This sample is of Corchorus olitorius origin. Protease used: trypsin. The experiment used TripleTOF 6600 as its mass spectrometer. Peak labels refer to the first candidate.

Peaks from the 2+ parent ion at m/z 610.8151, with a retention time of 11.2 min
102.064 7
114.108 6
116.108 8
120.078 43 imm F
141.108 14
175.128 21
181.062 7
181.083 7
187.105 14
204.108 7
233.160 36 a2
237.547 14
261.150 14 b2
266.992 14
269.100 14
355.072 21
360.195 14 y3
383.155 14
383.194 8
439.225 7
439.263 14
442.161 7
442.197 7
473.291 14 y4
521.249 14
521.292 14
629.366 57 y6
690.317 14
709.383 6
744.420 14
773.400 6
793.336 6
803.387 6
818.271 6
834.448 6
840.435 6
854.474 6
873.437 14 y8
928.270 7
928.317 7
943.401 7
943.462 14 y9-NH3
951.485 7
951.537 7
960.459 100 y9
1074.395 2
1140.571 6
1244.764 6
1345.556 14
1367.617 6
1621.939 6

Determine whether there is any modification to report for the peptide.
No, none.

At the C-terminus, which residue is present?
R = arginine.

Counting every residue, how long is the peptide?
Number of residues: 11.

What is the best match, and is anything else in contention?
FISEDGVINAR (99%)